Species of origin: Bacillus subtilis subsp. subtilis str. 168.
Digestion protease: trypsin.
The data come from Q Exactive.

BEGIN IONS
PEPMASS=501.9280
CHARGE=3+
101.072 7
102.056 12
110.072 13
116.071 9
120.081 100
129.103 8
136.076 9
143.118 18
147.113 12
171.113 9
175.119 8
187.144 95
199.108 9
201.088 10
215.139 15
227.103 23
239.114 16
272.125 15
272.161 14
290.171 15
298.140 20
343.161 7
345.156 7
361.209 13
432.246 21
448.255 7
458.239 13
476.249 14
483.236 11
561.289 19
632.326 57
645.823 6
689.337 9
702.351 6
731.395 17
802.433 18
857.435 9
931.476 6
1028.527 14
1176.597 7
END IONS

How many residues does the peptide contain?
The peptide is 15 residues long.

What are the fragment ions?
147.11 y1 +K
290.17 y2 +E(me)
361.21 y3 +A
432.25 y4 +A
561.29 y5 +E
632.33 y6 +A
731.40 y7 +V
802.43 y8 +A
931.48 y9 +E
1028.53 y10 +P
215.14 b2 +TI
272.16 b3 +G
476.25 b5 +GF
702.35 b7 +PE
129.10 y1-H2O
458.24 b5-H2O
187.14 a2
448.26 a5
143.12 int. IG-CO
171.11 int. IG
199.11 int. PE-CO
201.09 int. EA
227.10 int. PE
272.13 int. AEA
298.14 int. PEA
343.16 int. AEAA
102.06 imm E
120.08 imm F

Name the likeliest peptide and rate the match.
TIGGFPEAVAEAAE(me)K
How sure: 90%

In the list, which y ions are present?
y1, y2, y3, y4, y5, y6, y7, y8, y9 and y10.

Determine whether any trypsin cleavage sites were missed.
None present.

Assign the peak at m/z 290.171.
The peak at m/z 290.171 belongs to y2, i.e. the last 2 residues (EK), charge 1+.